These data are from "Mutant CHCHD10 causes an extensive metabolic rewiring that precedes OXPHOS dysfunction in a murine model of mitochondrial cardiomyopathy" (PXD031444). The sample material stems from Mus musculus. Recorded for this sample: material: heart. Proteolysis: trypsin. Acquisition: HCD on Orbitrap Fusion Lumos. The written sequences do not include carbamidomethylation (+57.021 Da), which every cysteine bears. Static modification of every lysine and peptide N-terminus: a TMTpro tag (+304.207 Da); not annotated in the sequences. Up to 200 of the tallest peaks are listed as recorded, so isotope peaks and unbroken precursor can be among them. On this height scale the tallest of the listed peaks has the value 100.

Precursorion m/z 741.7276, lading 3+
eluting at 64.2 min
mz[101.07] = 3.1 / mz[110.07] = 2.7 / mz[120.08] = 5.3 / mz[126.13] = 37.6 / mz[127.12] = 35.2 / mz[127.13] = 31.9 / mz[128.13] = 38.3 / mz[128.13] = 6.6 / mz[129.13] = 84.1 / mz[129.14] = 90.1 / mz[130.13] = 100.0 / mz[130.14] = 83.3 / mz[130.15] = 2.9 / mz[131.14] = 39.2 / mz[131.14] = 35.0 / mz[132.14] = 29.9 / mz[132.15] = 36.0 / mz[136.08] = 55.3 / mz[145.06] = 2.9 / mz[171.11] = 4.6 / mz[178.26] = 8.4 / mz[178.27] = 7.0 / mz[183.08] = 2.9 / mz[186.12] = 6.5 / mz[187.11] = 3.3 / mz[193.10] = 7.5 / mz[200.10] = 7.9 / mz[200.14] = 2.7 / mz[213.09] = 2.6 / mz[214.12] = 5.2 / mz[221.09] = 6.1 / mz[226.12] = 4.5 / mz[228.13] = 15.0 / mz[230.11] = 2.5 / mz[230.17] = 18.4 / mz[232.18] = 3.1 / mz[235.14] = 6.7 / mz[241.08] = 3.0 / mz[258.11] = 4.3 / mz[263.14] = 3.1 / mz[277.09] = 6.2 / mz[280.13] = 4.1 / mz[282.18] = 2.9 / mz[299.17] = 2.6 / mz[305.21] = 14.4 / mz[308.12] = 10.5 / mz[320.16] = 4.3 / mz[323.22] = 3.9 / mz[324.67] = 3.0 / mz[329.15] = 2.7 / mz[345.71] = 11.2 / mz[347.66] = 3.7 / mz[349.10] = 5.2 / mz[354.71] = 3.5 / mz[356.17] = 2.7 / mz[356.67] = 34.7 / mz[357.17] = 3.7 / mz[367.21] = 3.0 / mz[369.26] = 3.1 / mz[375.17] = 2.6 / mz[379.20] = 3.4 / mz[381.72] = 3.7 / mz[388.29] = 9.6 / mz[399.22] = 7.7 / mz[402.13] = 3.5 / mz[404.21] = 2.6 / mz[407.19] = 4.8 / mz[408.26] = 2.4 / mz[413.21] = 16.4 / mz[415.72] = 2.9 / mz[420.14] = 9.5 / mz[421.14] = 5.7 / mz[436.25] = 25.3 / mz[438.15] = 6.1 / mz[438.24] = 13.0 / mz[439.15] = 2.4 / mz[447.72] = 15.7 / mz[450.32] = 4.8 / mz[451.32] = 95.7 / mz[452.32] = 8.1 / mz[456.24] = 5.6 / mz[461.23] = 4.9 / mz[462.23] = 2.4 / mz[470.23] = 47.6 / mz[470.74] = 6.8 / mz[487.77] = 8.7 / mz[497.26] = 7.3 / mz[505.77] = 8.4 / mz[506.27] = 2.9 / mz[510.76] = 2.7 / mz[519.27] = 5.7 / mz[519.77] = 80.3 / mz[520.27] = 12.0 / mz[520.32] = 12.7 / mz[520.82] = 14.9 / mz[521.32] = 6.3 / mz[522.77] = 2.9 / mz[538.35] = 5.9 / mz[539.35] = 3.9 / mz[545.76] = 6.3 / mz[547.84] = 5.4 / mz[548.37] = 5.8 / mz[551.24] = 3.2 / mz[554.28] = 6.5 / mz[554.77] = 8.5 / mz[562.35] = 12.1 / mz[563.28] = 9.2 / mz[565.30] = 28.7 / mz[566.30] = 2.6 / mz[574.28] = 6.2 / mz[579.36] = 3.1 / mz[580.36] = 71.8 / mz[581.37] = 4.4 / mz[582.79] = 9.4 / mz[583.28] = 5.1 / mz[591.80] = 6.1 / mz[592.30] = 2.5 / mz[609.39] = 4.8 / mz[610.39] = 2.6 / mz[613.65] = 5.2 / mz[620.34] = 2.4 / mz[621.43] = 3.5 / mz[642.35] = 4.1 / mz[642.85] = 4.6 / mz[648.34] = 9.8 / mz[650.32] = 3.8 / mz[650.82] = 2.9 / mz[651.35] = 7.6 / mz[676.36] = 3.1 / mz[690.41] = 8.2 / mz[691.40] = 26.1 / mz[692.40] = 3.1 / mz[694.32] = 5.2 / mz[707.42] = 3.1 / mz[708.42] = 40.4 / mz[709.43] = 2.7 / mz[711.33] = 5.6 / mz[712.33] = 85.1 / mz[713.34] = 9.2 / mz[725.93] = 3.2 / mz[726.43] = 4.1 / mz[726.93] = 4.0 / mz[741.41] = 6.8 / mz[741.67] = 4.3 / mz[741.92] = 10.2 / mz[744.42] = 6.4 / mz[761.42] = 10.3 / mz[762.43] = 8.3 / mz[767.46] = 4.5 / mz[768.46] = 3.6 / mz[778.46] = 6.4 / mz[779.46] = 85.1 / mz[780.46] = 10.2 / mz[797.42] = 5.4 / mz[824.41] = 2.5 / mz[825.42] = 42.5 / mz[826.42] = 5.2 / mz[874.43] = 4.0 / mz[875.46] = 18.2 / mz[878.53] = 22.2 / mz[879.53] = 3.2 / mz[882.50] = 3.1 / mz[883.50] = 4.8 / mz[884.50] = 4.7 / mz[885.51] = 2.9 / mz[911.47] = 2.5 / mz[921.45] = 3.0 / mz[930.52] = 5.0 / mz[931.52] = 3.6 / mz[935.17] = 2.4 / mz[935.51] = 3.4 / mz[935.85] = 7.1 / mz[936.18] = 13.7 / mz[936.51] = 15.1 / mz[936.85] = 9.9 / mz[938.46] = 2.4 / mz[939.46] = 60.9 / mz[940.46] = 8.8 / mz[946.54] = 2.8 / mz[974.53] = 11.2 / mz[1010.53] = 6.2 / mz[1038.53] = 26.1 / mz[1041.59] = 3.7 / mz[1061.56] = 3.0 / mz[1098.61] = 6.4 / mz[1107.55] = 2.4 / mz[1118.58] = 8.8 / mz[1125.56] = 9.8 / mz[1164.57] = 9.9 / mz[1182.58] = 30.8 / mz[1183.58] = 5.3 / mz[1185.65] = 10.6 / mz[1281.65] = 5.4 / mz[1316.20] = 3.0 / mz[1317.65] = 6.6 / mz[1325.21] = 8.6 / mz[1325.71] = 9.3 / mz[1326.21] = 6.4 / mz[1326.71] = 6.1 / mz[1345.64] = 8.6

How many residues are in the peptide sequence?
14 residues in total.

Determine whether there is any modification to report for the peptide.
Yes, it has oxidation on M3.

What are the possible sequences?
MEM(ox)INVSGYVAQEK, probability 0.99

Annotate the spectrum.
101.07 → immonium Q
126.13 → reporter
127.12 → reporter
127.13 → reporter
128.13 → reporter
128.13 → reporter
129.13 → reporter
129.14 → reporter
130.13 → reporter
130.14 → reporter
130.15 → reporter
131.14 → reporter
131.14 → reporter
132.14 → reporter
132.15 → reporter
136.08 → immonium Y
145.06 → int. SG
171.11 → int. VA
186.12 → int. NV-CO
187.11 → int. VS
193.10 → int. GY-CO
200.10 → int. AQ
200.14 → int. IN-CO
214.12 → int. NV
221.09 → int. GY
228.13 → int. IN
230.11 → int. QE-CO
235.14 → int. YV-CO
258.11 → int. QE
263.14 → int. YV
277.09 → int. EM(ox)
299.17 → int. VAQ
305.21 → cleaved tag
308.12 → int. SGY
320.16 → int. GYV
329.15 → int. AQE
345.71 → y3-H2O^2+
354.71 → y3^2+
375.17 → int. M(ox)IN
381.72 → y4-NH3^2+
407.19 → int. VSGY
408.26 → a1
436.25 → b1
451.32 → y1
452.32 → y1 isotope
562.35 → y2-H2O
565.30 → b2
566.30 → b2 isotope
580.36 → y2
581.37 → y2 isotope
648.34 → b3-CH4SO
690.41 → y3-H2O
691.40 → y3-NH3
692.40 → y3-NH3 isotope
694.32 → b3-H2O
708.42 → y3
709.43 → y3 isotope
712.33 → b3
713.34 → b3 isotope
761.42 → b4-CH4SO
762.43 → y4-NH3
779.46 → y4
780.46 → y4 isotope
797.42 → a4
825.42 → b4
826.42 → b4 isotope
875.46 → b5-CH4SO
878.53 → y5
879.53 → y5 isotope
911.47 → a5
921.45 → b5-H2O
939.46 → b5
940.46 → b5 isotope
974.53 → b6-CH4SO
1010.53 → a6
1038.53 → b6
1041.59 → y6
1061.56 → b7-CH4SO
1098.61 → y7
1107.55 → b7-H2O
1118.58 → b8-CH4SO
1125.56 → b7
1164.57 → b8-H2O
1182.58 → b8
1183.58 → b8 isotope
1185.65 → y8
1281.65 → b9-CH4SO
1317.65 → a9
1345.64 → b9